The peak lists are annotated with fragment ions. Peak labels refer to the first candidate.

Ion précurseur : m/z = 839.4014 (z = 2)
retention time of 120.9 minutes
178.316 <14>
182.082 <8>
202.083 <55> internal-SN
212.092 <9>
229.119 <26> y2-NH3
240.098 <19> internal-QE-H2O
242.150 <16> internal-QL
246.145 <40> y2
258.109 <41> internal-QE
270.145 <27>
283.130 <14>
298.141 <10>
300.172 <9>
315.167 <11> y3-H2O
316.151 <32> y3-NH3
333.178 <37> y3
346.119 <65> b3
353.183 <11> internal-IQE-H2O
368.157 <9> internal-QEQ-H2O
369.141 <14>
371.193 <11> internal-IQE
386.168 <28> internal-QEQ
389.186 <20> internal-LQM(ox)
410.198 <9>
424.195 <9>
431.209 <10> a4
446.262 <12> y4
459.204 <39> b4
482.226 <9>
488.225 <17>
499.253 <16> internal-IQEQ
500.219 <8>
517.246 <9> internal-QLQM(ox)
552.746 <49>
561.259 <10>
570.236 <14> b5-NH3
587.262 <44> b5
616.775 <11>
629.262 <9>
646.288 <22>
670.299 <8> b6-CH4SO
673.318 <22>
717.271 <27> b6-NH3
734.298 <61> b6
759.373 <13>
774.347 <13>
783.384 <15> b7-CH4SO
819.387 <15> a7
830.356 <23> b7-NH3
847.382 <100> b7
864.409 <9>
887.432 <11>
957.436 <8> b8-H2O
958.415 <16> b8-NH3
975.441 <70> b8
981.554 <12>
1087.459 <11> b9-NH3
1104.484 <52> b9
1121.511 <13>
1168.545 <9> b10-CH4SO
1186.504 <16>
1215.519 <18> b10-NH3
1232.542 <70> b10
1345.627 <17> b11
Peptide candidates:
1) C(cam)GQLQM(ox)IQEQISNL, probability 0.99
Chemical formula: C68H116N20O25S2
Monoisotopic mass: 1676.7862 Da
Precursor mass error: +1.2 ppm
Backbone bonds with an ion: 10 of 13
Protein match: Keratin, type I cytoskeletal 9 (KRT9, P35527)
Residues: 406-419
Protein's organism: Homo sapiens
Order not shown by the fragments: C1-Q3, N13-L14

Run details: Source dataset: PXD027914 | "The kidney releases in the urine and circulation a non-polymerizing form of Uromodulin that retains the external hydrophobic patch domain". Sample organism: Homo sapiens. The sample: method: Orbitrap Fusion Lumos, chymotrypsin digest, EThcD. Protease for the digest: chymotrypsin. Fragmentation: HCD.